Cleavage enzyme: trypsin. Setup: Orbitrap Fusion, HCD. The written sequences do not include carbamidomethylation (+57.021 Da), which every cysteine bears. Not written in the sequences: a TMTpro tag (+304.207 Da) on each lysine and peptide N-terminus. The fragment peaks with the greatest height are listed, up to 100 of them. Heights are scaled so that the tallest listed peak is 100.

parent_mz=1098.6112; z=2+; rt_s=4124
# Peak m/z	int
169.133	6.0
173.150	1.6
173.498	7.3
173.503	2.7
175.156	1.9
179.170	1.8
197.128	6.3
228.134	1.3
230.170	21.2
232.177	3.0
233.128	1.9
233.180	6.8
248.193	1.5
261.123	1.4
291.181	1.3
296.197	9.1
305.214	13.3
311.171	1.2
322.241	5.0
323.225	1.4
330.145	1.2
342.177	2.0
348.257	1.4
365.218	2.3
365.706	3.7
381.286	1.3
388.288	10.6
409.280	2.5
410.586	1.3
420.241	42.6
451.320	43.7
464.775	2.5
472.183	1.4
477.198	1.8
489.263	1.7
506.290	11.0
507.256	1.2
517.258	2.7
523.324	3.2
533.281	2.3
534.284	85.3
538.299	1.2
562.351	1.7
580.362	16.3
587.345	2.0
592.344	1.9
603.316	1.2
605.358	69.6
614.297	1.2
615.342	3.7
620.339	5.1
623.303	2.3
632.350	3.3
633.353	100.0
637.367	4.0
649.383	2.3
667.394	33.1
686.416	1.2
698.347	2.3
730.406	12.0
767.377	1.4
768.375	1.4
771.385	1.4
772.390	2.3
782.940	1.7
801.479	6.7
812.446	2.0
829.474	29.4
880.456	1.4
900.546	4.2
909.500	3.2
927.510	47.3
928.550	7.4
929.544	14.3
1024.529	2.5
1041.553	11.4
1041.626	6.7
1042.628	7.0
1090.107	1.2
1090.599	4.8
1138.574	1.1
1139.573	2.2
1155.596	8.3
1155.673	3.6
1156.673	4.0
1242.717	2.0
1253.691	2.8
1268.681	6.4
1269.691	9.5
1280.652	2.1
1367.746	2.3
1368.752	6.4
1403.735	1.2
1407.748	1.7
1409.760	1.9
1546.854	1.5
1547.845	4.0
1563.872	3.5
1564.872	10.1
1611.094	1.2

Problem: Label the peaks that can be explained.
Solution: [(451.320, "y1 +K"), (580.362, "y2 +E"), (667.394, "y3 +S"), (927.510, "y5 +PY"), (1041.553, "y6 +N"), (1155.596, "y7 +N"), (1268.681, "y8 +L"), (1367.746, "y9 +V"), (1563.872, "y11 +PV"), (420.241, "b1 +D"), (534.284, "b2 +N"), (633.353, "b3 +V"), (730.406, "b4 +P"), (829.474, "b5 +V"), (928.550, "b6 +V"), (1041.626, "b7 +L"), (1155.673, "b8 +N"), (562.351, "y2-H2O"), (649.383, "y3-H2O"), (909.500, "y5-H2O"), (1024.529, "y6-NH3"), (1138.574, "y7-NH3"), (1546.854, "y11-NH3"), (517.258, "b2-NH3"), (615.342, "b3-H2O"), (812.446, "b5-NH3"), (506.290, "a2"), (605.358, "a3"), (801.479, "a5"), (900.546, "a6"), (1090.107, "p-NH3++"), (169.133, "int VP-CO"), (197.128, "int VP"), (228.134, "int LN"), (233.128, "int PY-CO"), (261.123, "int PY"), (296.197, "int VPV"), (311.171, "int NVP"), (342.177, "int LNN"), (409.280, "int PVVL"), (477.198, "int PYSE"), (523.324, "int PVVLN"), (637.367, "int PVVLNN"), (305.214, "intact tag"), (1042.628, "b7 M+1"), (1156.673, "b8 M+1"), (1269.691, "y8 M+1")]

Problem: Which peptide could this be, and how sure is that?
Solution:
1. DNVPVVLNNPYSEK (confidence 0.99)

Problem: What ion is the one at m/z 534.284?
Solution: m/z: 534.284 | Ion: b2 | Description: the first 2 residues (DN), charge 1+